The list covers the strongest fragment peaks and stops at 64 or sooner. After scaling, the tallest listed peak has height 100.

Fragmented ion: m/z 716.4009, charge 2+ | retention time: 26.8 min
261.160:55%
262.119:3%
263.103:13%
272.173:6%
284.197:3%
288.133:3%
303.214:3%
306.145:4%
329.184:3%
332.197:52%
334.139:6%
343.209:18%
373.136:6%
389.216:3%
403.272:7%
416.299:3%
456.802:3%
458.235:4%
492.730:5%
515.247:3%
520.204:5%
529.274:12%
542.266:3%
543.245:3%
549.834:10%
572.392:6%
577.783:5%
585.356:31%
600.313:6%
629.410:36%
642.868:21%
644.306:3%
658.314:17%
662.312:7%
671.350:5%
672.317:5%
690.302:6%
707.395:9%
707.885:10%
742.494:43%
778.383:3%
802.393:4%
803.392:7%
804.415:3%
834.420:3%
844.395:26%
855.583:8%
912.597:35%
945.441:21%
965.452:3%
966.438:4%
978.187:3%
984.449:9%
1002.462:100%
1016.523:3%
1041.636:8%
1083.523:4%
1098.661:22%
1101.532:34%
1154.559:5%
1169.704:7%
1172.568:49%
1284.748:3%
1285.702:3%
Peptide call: FN[Deamidated]AGEGIIGGVLKR, 99%
Modified residues: deamidation on N2; Calculated monoisotopic mass: 1430.7882 Da; Mass error: -0.6 ppm; Share of listed intensity explained: 39%; Bonds covered: 11 of 13; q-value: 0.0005
Peak assignments: b2 = 263.103; int(GII) = 284.197; y2 = 303.214; a3 = 306.145; b3 = 334.139; int(N[Deamidated]AGE) = 373.136; y3 = 416.299; y9++ = 456.802; b5 = 520.204; y11++ = 549.834; y5 = 572.392; y12++ = 585.356; y6 = 629.410; y13++ = 642.868; a7 = 662.312; b7 = 690.302; p-H2O++ = 707.395; p-NH3++ = 707.885; y7 = 742.494; b8 = 803.392; y8 = 855.583; y9 = 912.597; b11 = 1016.523; y10 = 1041.636; y11 = 1098.661; y12 = 1169.704; y13 = 1284.748

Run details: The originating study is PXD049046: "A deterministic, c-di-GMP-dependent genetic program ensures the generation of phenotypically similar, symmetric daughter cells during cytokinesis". organism=Myxococcus xanthus. Sample conditions: material: cells; treatment: biotin 100 µM and cephalexin 35 µg/ml; time: 4 h; medium: 1% CTT liquid medium; extract: streptavidin enrichment of biotinylated proteins, on-bead tryptic digest. The peptides come from proteins digested with trypsin. Data were collected with HCD fragmentation on Orbitrap Exploris 480.